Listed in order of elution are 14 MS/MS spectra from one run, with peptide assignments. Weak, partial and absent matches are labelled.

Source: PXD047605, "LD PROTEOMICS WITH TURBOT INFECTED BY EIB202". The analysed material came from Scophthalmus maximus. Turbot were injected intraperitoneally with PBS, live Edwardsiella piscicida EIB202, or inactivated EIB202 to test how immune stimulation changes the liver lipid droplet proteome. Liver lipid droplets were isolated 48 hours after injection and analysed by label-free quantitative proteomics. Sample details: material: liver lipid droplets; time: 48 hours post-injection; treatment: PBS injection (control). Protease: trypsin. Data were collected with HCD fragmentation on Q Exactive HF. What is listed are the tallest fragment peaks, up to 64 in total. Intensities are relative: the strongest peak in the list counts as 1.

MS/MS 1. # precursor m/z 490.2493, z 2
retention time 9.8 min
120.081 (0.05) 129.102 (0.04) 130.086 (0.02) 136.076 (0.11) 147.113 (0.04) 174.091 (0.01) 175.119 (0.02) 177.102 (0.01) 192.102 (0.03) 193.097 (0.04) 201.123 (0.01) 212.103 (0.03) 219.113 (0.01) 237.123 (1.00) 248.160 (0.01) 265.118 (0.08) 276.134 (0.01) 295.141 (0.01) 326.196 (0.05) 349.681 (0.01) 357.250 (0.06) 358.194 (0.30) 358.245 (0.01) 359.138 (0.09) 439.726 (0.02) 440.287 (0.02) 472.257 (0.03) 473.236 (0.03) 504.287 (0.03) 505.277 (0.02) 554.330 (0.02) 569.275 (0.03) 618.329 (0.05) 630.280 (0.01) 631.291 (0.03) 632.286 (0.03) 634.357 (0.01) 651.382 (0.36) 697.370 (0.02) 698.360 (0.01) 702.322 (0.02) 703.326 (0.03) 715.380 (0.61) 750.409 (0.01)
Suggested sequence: TYPNM(ox)PLK (prob. 99%)
Ions assigned: y1 = 147.113, y3 = 357.250, y4 = 504.287, y5 = 618.329, y6 = 715.380, y6 2+ = 358.194, y7 2+ = 439.726, b2 = 265.118, y1-H2O = 129.102, y1-NH3 = 130.086, y4-CH4SO = 440.287, y5-CH4SO = 554.330, y6-CH4SO = 651.382, y6-NH3 = 698.360, y6-CH4SO 2+ = 326.196, y6-NH3 2+ = 349.681, a2 = 237.123, int PN = 212.103, int PNM(ox) = 359.138, int PNM(ox)PL = 569.275, imm Y = 136.076

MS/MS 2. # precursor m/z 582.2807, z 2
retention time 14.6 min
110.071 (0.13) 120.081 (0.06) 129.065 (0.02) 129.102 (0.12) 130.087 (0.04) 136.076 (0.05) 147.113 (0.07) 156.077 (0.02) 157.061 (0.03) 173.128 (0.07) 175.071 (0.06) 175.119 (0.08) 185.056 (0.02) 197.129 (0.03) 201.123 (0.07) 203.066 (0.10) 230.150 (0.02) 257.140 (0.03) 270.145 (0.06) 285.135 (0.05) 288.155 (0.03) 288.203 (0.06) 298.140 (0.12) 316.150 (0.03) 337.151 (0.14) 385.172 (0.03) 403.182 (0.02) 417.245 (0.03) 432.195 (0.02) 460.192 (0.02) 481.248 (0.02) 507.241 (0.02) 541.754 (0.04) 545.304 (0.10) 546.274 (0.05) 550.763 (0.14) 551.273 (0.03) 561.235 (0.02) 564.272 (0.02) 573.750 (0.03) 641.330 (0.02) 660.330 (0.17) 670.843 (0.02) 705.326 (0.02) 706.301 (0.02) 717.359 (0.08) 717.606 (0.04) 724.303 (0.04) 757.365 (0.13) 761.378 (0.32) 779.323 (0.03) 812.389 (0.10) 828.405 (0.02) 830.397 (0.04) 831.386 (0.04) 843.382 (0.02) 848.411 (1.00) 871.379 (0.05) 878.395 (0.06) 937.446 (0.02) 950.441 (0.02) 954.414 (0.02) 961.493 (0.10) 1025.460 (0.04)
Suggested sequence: N(deam)SISTDQELR (prob. 98%)
Ions assigned: y1 = 175.119, y2 = 288.203, y3 = 417.245, y4 = 545.304, y5 = 660.330, y6 = 761.378, y7 = 848.411, y8 = 961.493, y8 2+ = 481.248, b2 = 203.066, b3 = 316.150, b4 = 403.182, y7-H2O = 830.397, y7-NH3 = 831.386, b2-H2O = 185.056, b3-H2O = 298.140, b4-H2O = 385.172, a2 = 175.071, a3 = 288.155, int SI-CO = 173.128, int SI = 201.123

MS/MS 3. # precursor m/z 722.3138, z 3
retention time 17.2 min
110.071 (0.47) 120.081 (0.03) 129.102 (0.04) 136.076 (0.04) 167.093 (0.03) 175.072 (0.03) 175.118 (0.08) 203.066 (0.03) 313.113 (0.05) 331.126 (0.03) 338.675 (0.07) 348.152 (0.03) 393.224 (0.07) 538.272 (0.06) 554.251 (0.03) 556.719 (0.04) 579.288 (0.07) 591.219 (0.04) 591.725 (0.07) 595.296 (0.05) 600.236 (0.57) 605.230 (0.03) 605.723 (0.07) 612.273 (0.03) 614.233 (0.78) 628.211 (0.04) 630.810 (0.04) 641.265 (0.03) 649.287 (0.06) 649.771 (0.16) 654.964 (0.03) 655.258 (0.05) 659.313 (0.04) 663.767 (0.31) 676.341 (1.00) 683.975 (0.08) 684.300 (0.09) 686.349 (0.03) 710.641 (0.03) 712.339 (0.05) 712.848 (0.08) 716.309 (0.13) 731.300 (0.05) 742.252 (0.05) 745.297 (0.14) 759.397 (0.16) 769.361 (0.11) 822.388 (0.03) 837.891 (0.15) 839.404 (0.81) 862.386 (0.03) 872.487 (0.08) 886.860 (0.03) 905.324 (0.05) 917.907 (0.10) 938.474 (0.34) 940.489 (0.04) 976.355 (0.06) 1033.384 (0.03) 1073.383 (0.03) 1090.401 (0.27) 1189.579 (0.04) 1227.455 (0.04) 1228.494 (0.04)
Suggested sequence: N(deam)SQC(cam)HNYAGGHVYPGEAFR (prob. 99%)
Ions assigned: y1 = 175.118, y3 = 393.224, y5 = 579.288, y6 = 676.341, y6 2+ = 338.675, y7 = 839.404, y8 = 938.474, y9 2+ = 538.272, y11 = 1189.579, y11 2+ = 595.296, y12 2+ = 630.810, y13 2+ = 712.339, y14 2+ = 769.361, y15 2+ = 837.891, y16 2+ = 917.907, y16 3+ = 612.273, y17 3+ = 654.964, y18 3+ = 683.975, b2 = 203.066, b3 = 331.126, b5 = 628.211, b6 = 742.252, b7 = 905.324, b8 = 976.355, b9 = 1033.384, b10 = 1090.401, b11 = 1227.455, b11 2+ = 614.233, b12 2+ = 663.767, b13 2+ = 745.297, b16 2+ = 886.860, y6-NH3 = 659.313, y7-NH3 = 822.388, b3-H2O = 313.113, b10-NH3 = 1073.383, b11-H2O 2+ = 605.230, b11-NH3 2+ = 605.723, b12-NH3 2+ = 655.258, a2 = 175.072, precursor-H2O 3+ = 716.309, int EAF = 348.152, imm H = 110.071, imm F = 120.081, imm Y = 136.076

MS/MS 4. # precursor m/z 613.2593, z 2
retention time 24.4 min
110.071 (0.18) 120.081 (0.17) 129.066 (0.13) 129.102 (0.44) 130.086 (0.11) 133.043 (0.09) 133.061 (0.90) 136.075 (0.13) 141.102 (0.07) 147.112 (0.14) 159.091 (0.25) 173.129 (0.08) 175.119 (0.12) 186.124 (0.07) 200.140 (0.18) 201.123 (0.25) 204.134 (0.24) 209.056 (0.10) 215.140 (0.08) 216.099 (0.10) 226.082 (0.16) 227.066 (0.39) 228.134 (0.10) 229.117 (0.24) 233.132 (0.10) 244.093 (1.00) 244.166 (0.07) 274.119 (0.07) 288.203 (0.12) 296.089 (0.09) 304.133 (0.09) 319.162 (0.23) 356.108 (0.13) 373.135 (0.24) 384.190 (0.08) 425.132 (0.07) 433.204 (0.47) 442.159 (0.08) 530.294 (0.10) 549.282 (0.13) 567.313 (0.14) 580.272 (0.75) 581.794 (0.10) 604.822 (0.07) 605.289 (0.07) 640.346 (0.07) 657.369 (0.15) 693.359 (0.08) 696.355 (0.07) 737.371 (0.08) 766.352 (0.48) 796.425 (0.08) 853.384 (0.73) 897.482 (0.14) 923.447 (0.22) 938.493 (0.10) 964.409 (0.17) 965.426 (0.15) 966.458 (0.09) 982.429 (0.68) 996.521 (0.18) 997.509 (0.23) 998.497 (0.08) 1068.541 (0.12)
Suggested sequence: DQESWFND(cam)K (prob. 75%); or none of these (prob. 25%)
Ions assigned: y1 = 147.112, y2 = 319.162, y3 = 433.204, y4 = 580.272, y5 = 766.352, y6 = 853.384, y7 = 982.429, b2 = 244.093, b3 = 373.135, y1-H2O = 129.102, y1-NH3 = 130.086, y7-H2O = 964.409, b2-H2O = 226.082, b2-NH3 = 227.066, b3-NH3 = 356.108, b4-H2O = 442.159, a2 = 216.099, int SW = 274.119, imm F = 120.081, imm W = 159.091

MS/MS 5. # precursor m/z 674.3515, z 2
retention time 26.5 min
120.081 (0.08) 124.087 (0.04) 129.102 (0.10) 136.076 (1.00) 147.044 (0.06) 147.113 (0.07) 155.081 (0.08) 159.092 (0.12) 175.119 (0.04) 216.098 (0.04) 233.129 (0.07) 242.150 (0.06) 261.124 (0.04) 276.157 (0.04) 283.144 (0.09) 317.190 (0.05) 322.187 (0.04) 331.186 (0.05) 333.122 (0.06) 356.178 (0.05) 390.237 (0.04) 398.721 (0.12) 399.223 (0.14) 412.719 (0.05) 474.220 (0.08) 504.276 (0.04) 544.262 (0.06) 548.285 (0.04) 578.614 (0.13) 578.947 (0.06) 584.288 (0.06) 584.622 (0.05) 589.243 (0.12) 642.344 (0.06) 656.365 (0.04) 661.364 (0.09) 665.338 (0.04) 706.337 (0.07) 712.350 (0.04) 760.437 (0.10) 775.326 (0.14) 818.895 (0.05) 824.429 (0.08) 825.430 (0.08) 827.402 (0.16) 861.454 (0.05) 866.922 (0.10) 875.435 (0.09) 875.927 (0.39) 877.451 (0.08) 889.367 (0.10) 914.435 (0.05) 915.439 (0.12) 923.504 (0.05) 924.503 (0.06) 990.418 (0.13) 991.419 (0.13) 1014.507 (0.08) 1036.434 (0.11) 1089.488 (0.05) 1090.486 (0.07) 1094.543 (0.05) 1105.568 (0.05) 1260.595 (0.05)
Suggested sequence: PGVSM(ox)EDIITAAK (prob. 30%); or none of these (prob. 70%)
Ions assigned: y1 = 147.113, y4 = 390.237, y10 = 1094.543, b2 = 155.081, y1-H2O = 129.102, precursor-CH4SO 2+ = 642.344, precursor-H2O 2+ = 665.338

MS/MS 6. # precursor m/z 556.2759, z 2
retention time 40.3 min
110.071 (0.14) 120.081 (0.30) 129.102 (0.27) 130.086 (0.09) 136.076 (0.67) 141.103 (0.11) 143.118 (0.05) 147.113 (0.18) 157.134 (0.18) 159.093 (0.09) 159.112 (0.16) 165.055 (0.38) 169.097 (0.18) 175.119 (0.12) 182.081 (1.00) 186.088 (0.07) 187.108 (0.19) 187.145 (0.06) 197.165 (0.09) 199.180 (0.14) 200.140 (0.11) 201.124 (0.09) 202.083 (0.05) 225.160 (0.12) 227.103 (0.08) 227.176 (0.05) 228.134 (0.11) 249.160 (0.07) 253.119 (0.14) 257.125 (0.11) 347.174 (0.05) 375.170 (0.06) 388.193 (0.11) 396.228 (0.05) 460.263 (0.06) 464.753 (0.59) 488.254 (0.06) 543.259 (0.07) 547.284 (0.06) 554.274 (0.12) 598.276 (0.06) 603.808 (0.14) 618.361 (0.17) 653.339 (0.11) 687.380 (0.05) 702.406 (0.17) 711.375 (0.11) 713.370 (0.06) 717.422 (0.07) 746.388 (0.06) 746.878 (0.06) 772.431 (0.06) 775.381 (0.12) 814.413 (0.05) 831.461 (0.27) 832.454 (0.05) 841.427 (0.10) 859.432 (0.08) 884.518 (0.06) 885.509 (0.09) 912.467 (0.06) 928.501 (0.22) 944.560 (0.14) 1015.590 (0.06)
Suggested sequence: SVIGM(ox)GIGAGAY (prob. 65%); or none of these (prob. 35%)
Ions assigned: y1 = 182.081, y2 = 253.119, b2 = 187.108, b10 = 859.432, b2-H2O = 169.097, b6-H2O = 543.259, b8-H2O = 713.370, b10-H2O = 841.427, b11-H2O = 912.467, a2 = 159.112, int GAG = 186.088, int GIG = 228.134, int GAGA = 257.125, int IGM(ox)G = 375.170, imm Y = 136.076

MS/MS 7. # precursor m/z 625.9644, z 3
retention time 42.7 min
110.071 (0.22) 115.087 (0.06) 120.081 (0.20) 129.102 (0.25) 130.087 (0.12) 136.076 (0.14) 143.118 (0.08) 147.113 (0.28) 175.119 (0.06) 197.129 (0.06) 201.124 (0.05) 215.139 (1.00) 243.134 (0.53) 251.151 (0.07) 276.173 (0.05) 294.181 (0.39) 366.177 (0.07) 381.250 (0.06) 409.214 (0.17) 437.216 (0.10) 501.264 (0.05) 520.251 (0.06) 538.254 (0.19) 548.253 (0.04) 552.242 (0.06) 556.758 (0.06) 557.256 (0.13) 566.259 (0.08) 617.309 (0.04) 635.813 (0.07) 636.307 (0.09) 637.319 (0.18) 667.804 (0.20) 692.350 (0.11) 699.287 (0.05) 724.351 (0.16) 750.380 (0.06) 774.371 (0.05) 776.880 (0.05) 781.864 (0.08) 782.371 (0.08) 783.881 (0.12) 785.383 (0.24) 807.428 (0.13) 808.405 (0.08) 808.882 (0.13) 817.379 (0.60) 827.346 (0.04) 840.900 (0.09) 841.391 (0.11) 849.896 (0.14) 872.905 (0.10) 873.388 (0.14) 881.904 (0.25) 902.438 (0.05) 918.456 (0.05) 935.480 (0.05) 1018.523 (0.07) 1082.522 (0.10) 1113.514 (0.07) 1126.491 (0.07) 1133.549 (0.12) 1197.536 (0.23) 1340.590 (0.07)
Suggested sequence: LEADLHN(deam)M(ox)QGLVEDFK (prob. 98%)
Ions assigned: y1 = 147.113, y2 = 294.181, y3 = 409.214, y4 = 538.254, y5 = 637.319, y7 = 807.428, y8 = 935.480, y9 = 1082.522, y10 = 1197.536, y11 2+ = 667.804, y12 2+ = 724.351, y13 2+ = 781.864, y14 2+ = 817.379, y15 2+ = 881.904, b2 = 243.134, b10 = 1126.491, y1-H2O = 129.102, y1-NH3 = 130.087, y2-H2O = 276.173, y8-NH3 = 918.456, y9-CH4SO = 1018.523, y10-CH4SO = 1133.549, y12-CH4SO 2+ = 692.350, y14-CH4SO 2+ = 785.383, y15-H2O 2+ = 872.905, y15-NH3 2+ = 873.388, a2 = 215.139, int LH = 251.151, int DLH = 366.177, int ADLH = 437.216, imm H = 110.071, imm F = 120.081, y13 2+ iso1 = 782.371

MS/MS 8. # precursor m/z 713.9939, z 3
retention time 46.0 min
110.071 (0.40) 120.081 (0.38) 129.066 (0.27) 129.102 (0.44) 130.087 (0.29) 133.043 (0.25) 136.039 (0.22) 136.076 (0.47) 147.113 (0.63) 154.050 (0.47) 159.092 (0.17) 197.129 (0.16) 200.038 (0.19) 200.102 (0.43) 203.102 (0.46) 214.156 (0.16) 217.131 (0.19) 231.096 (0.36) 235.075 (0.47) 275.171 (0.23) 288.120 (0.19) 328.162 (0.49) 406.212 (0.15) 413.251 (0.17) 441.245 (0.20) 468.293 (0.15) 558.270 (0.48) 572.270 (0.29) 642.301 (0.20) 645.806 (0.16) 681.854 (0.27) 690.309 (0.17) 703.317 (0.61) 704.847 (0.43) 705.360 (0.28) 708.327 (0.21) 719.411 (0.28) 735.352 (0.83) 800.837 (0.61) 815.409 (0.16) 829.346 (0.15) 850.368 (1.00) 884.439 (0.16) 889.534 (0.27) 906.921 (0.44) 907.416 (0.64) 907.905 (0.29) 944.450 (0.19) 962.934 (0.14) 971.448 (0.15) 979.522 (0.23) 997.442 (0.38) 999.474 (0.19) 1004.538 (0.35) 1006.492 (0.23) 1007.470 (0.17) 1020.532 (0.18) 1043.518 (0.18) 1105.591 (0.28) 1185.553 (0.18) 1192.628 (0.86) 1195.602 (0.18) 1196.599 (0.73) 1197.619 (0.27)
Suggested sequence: no confident match

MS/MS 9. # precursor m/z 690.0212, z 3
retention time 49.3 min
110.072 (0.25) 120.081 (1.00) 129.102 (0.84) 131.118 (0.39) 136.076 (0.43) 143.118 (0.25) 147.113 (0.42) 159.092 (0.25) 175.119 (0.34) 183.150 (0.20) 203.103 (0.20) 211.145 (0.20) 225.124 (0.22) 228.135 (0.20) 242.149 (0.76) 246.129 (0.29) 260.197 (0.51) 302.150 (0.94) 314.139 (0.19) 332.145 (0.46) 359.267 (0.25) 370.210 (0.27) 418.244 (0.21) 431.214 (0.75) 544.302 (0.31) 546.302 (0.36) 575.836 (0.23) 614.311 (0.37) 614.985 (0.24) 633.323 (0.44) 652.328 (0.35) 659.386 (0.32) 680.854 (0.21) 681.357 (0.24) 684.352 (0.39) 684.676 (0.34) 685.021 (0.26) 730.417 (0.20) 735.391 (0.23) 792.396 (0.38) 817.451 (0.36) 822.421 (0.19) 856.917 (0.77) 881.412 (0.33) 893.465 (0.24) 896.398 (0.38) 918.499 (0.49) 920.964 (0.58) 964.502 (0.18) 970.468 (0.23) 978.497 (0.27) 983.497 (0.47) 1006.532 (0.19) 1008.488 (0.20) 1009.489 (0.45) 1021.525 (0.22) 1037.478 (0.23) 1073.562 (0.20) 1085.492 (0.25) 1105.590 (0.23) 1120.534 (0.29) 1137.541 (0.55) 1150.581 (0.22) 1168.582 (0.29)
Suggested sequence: INKEDNVMAITSALQTAAR plus a sodium ion in place of a proton (+21.982 Da), site not determined (prob. 90%)
Ions assigned: y1 = 175.119, y4 = 418.244, y5 = 546.302, y6 = 659.386, y7 = 730.417, y8 = 817.451, y9 = 918.499, y15 2+ = 792.396, y16 2+ = 856.917, y17 2+ = 920.964, y17 3+ = 614.311, y18 3+ = 652.328, b2 = 228.135, b9 = 1037.478, precursor-NH3 3+ = 684.352

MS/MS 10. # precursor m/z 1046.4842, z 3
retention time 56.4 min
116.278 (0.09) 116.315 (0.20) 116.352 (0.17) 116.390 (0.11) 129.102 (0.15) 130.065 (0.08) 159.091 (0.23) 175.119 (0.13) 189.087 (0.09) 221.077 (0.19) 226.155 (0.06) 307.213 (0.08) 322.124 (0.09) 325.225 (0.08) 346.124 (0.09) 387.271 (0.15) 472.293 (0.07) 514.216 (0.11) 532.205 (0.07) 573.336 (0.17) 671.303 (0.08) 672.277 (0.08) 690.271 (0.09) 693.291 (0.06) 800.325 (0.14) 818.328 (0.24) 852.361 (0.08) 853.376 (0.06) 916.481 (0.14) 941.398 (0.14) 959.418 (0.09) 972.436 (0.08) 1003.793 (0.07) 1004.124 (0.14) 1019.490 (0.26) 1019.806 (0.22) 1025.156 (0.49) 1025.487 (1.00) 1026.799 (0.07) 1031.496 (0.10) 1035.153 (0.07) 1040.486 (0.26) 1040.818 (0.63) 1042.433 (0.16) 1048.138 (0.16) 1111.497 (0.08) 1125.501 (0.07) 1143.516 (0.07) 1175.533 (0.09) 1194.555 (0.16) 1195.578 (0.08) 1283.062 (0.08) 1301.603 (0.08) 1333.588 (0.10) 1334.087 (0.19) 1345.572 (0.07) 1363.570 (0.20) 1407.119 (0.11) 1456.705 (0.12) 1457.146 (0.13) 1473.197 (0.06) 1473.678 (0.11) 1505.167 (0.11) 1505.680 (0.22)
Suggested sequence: KPVFSNDTITNSENM(ox)NIYDDIDADVLR + a sodium ion in place of a proton (+21.982 Da) (site open) (prob. 40%); or none of these (prob. 60%)
Ions assigned: y1 = 175.119, y3 = 387.271, y5 = 573.336, y8 = 916.481, y9 = 1031.496, y10 = 1194.555, y20 2+ = 1175.533, y23 2+ = 1333.588, y24 2+ = 1407.119, y26 2+ = 1505.167, b2 = 226.155, b3 = 325.225, b4 = 472.293, b17 2+ = 972.436, b19 2+ = 1111.497, b22 2+ = 1283.062, b3-H2O = 307.213, b26-NH3 2+ = 1473.678, precursor-CH4SO 3+ = 1025.156, precursor-H2O 3+ = 1040.486, precursor-NH3 3+ = 1040.818, precursor-CH4SO 3+ iso1 = 1025.487, y23 2+ iso1 = 1334.087, y26 2+ iso1 = 1505.680

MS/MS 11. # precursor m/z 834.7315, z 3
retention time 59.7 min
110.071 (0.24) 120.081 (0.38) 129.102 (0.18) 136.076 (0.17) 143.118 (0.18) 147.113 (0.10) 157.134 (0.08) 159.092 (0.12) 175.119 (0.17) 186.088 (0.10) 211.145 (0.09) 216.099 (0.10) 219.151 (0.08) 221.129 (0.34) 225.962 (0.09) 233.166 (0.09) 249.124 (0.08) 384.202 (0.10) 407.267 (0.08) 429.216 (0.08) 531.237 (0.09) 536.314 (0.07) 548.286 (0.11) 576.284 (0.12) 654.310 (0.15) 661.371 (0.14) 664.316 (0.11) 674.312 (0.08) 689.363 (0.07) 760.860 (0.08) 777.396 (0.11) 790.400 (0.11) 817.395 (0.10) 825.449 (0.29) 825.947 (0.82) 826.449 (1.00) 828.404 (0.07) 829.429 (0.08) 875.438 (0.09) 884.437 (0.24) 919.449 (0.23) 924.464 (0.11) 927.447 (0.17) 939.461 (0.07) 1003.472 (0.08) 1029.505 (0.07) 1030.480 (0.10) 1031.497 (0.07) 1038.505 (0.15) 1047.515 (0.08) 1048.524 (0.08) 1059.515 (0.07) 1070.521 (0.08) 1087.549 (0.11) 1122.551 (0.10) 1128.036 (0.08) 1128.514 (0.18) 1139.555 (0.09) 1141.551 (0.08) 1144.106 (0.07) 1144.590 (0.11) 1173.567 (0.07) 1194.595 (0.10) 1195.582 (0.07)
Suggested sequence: FVHLLDHSDQDFQEELELMR picked at isotope +1 (prob. 90%)
Ions assigned: y1 = 175.119, y4 = 548.286, y5 = 661.371, y6 = 790.400, y7 = 919.449, y8 = 1047.515, y9 = 1194.595, y17 2+ = 1059.515, y18 2+ = 1128.036, b3 = 384.202, b11 2+ = 654.310, y8-H2O = 1029.505, y8-NH3 = 1030.480, a2 = 219.151, precursor-H2O 3+ = 828.404, imm H = 110.071, imm F = 120.081, y8 iso1 = 1048.524

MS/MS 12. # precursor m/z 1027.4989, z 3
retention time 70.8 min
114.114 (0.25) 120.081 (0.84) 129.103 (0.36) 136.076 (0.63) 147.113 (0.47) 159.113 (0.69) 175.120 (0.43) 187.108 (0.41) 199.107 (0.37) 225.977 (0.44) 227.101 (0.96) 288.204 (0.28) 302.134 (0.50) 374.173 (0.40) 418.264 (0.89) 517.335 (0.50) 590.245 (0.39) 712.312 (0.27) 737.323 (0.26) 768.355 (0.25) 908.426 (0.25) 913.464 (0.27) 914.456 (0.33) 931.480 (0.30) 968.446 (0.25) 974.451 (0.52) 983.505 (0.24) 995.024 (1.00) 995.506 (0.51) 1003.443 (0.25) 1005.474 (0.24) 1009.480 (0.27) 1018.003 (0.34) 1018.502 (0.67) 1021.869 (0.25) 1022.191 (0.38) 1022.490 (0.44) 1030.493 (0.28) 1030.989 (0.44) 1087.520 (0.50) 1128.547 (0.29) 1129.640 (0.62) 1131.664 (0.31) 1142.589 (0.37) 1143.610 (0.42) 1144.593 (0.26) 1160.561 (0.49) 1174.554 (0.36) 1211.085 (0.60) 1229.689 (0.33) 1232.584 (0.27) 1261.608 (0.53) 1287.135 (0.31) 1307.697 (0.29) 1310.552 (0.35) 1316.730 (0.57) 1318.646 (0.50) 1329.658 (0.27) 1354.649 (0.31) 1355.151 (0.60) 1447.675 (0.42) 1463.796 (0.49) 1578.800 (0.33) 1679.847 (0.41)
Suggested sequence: SVDAANTTFLLMAASIYHHEM(ox)NTDAALR picked at isotope +1 (prob. 45%); or SVDAAN(deam)TTFLLMAASIYHHEM(ox)NTDAALR (prob. 45%)
Ions assigned under the best match: y1 = 175.120, y2 = 288.204, y12 2+ = 737.323, y16 2+ = 908.426, y18 2+ = 1030.493, y21 2+ = 1211.085, y22 2+ = 1261.608, y23 2+ = 1318.646, b2 = 187.108, b3 = 302.134, b19 2+ = 1022.490, b21 2+ = 1160.561, a2 = 159.113, imm F = 120.081, imm Y = 136.076, y18 2+ iso1 = 1030.989

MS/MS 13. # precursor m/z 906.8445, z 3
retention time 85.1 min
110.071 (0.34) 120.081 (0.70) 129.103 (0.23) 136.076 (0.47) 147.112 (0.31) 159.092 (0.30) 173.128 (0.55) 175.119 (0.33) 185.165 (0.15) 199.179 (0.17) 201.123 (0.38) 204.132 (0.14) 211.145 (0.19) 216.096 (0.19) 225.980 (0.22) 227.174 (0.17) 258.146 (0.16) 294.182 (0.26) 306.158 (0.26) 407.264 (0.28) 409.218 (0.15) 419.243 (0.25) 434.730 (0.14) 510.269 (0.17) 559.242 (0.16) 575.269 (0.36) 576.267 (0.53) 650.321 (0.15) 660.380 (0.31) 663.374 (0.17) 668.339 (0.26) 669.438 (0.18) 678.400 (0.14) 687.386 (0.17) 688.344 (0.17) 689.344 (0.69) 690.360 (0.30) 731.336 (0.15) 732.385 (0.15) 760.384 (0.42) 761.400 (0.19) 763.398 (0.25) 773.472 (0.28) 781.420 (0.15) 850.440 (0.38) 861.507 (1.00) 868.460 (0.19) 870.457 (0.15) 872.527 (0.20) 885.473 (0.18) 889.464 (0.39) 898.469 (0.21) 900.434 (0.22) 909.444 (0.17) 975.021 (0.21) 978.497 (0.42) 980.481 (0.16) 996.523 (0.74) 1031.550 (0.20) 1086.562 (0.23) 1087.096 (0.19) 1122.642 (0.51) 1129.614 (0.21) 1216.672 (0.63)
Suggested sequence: SHALTASLSQPPVLVSQEVLQLLMR picked at isotope +1 (prob. 99%)
Ions assigned: y1 = 175.119, y2 = 306.158, y3 = 419.243, y5 = 660.380, y6 = 773.472, y7 = 872.527, y10 = 1216.672, y15 2+ = 861.507, b4 = 409.218, b5 = 510.269, b7 = 668.339, b8 = 781.420, b9 = 868.460, b9 2+ = 434.730, b10 = 996.523, b7-H2O = 650.321, b8-H2O = 763.398, b9-H2O = 850.440, b10-H2O = 978.497, int PPV = 294.182, int PPVL = 407.264, imm H = 110.071

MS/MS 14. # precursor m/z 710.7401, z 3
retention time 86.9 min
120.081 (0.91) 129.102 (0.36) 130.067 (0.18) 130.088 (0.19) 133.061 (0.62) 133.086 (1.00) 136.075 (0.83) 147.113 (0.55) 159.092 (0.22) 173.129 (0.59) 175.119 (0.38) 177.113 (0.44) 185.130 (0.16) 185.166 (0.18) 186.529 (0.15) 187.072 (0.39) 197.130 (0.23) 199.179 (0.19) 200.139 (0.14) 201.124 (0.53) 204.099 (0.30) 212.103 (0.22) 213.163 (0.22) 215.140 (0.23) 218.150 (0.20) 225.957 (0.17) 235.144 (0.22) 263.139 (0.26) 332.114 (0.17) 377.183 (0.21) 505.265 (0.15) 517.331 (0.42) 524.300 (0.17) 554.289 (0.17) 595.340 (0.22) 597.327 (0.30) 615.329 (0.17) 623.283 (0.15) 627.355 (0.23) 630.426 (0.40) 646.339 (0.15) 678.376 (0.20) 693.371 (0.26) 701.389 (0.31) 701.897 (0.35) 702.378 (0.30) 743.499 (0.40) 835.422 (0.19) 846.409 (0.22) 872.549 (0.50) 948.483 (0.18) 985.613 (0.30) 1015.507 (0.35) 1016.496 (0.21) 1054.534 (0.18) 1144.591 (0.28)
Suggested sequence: SLAETLIESEALEILSVLAK picked at isotope +1 (prob. 99%)
Ions assigned: y1 = 147.113, y2 = 218.150, y5 = 517.331, y6 = 630.426, y7 = 743.499, y8 = 872.549, y9 = 985.613, y13 2+ = 701.389, b2 = 201.124, b6 = 615.329, b11 = 1144.591, y1-H2O = 129.102, y1-NH3 = 130.088, y2-H2O = 200.139, b6-H2O = 597.327, a2 = 173.129, y13 2+ iso1 = 701.897